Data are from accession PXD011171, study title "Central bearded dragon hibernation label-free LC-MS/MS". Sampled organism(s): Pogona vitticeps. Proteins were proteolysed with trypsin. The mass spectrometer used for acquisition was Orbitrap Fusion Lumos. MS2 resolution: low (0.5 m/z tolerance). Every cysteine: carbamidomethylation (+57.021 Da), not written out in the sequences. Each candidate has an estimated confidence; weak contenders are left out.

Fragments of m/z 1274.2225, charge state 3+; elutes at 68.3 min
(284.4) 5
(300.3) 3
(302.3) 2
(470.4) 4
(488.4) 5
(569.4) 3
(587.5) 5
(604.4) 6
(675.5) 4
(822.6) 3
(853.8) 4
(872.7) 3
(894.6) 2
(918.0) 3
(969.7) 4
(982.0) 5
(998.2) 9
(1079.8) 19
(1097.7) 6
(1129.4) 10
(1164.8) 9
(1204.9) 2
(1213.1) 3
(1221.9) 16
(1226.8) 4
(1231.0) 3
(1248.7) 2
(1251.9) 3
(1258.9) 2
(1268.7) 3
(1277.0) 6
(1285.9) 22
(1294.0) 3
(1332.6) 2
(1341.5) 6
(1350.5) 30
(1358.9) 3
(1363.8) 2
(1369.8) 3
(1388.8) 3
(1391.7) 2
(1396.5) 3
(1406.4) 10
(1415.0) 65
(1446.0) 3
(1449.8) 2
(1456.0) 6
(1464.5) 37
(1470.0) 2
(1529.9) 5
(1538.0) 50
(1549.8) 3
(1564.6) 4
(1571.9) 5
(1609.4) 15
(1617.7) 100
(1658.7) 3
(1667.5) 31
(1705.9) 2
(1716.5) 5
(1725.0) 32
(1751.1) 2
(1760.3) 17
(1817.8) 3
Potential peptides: {"TSLADVCFVEEQNAVYCERCYEQFFAPTCAR": "99%"}
Monoisotopic mass: 3819.6426 Da | Precursor mass error: +0.8 ppm | Explained intensity: 82% | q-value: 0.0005
Peak identities: 284.4 b3-H2O, 302.3 b3, 470.4 b5-H2O, 488.4 b5, 569.4 b6-H2O, 587.5 b6, 604.4 y5, 675.5 y6, 822.6 y7, 894.6 b8, 918.0 y14++, 969.7 y8, 998.2 y15++, 1079.8 y16++, 1097.7 y9, 1129.4 y17++, 1164.8 y18++, 1221.9 y19++, 1226.8 y10, 1251.9 b11, 1285.9 y20++, 1350.5 y21++, 1415.0 y22++, 1464.5 y23++, 1538.0 y24++, 1549.8 y12, 1609.4 b26++, 1617.7 y25++, 1667.5 y26++, 1705.9 y13, 1725.0 y27++, 1760.3 y28++, 1817.8 y14-NH3